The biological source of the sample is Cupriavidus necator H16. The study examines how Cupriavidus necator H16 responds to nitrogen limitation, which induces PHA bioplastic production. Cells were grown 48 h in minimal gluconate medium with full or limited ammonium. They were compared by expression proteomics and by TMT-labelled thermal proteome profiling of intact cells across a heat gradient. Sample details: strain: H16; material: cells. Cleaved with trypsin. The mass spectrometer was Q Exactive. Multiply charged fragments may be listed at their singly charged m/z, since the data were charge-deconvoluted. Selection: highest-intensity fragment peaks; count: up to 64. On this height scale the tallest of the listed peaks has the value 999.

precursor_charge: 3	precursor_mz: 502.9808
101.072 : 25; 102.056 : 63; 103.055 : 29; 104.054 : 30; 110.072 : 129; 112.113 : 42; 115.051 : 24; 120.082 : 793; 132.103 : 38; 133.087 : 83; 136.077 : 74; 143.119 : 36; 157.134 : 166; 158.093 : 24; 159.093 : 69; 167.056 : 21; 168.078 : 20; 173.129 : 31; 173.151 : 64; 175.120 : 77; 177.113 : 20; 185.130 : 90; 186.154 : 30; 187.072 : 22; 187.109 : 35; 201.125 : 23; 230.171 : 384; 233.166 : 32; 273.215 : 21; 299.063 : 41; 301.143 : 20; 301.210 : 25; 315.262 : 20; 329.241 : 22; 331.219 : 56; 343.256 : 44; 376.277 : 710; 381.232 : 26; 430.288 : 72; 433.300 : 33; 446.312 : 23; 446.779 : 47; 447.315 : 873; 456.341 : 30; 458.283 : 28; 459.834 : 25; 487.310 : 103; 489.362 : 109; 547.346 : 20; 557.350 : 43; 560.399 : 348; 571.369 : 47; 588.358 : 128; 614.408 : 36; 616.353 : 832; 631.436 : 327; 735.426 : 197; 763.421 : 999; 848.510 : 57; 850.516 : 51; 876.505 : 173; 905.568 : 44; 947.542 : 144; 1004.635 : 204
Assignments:
m/z 763.421: b_5
m/z 447.315: y_2
m/z 616.353: b_4
m/z 120.082: immonium F
m/z 376.277: y_1
m/z 230.171: whole tag
m/z 560.399: y_3
m/z 631.436: y_4
m/z 735.426: a_5
m/z 876.505: b_6
m/z 157.134: internal IA-CO
m/z 947.542: b_7
m/z 588.358: a_4
m/z 487.310: b_3
m/z 185.130: internal IA
m/z 430.288: b_2
m/z 102.056: immonium E
m/z 848.510: a_6
m/z 331.219: b_1
m/z 614.408: y_4-NH3
m/z 187.072: internal GE
Peptide matches:
1. [TMT6plex]-TVGEFIALAK[TMT6plex] - 99%
PTMs: a TMT 6/10/11-plex tag on the N-terminus and a TMT 6/10/11-plex tag on K10 | Calculated monoisotopic mass: 1505.9223 Da | Precursor mass error: -1.2 ppm | Share of listed intensity explained: 78% | Bonds covered: 9 of 9 | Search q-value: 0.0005 | Source protein: Probable extra-cytoplasmic solute receptor (H16_B0066, Q0K552) | Protein's organism: Cupriavidus necator | Observed mass: 1505.921 Da